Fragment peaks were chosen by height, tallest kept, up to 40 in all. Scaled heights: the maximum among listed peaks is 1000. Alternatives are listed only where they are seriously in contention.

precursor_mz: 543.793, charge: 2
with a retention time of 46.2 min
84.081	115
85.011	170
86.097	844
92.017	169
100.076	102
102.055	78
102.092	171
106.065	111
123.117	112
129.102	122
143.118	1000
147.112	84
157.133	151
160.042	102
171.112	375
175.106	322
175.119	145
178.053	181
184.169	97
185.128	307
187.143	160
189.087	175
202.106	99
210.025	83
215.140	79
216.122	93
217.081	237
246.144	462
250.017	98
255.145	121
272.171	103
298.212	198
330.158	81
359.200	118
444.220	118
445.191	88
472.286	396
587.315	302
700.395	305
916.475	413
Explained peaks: y1 +R = 175.119, y2 +P = 272.171, y3 +S = 359.200, y4 +I = 472.286, y5 +D = 587.315, y6 +L = 700.395, y8 +SE = 916.475, b2 +AV = 171.112, y2-NH3 = 255.145, a2 = 143.118, int SE-CO = 189.087, int SE = 217.081, int SELD = 445.191, immonium L/I = 86.097, immonium E = 102.055
Candidate peptides:
1) AVSELDISPR - 99%
Modified residues: none
Molecular formula: C46H79N13O17
Explained intensity: 55%
Cleavages seen: 7 of 9
Precursor neutral mass: 1085.571 Da
Order not fixed by the main ion series: A1-V2, S3-E4

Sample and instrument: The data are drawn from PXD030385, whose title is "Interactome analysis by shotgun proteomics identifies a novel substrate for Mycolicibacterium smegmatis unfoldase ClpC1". The origin of the sample is Mycolicibacterium smegmatis MC2 155. Digest: trypsin. The spectra were recorded on Q Exactive.